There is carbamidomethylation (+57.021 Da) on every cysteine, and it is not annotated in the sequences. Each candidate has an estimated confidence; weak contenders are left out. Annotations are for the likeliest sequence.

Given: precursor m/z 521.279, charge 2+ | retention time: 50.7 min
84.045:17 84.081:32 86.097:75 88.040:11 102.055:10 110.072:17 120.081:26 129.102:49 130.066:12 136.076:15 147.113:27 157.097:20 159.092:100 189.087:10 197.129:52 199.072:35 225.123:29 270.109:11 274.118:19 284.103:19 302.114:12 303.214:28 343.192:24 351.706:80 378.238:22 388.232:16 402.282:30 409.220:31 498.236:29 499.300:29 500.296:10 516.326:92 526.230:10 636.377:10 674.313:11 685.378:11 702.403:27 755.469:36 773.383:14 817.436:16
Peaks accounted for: y1 at 147.11; y2 at 303.21; y3 at 402.28; y4 at 516.33; y5 at 702.40; y5(2+) at 351.71; y6 at 817.44; y6(2+) at 409.22; b2 at 225.12; b4 at 526.23; y1-H2O at 129.10; y4-NH3 at 499.30; y5-NH3 at 685.38; y5-NH3(2+) at 343.19; a1 at 84.05; a2 at 197.13; a4 at 498.24; internal-DW-CO at 274.12; internal-DW at 302.11; immonium K-NH3 at 84.08; immonium L/I at 86.10; immonium D at 88.04; immonium W at 159.09
Best match: [Gln->pyro-Glu]-QLDWNVRK, high
Chemical formula: C47H72N14O13; Theoretical neutral mass: 1040.5403 Da; Share of listed intensity explained: 74%; Protein: Ceramide synthase 5 (CERS5, Q8N5B7); Location: 114-121; Organism: Homo sapiens

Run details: The sample is from Homo sapiens. The sample: strain: U2OS; treatment: hydroxyurea; time: 24 h; extract: His10-SUMO-2 conjugate purification (denaturing). The protein sample was treated with trypsin for digestion. The technique used to fragment the peptides was HCD.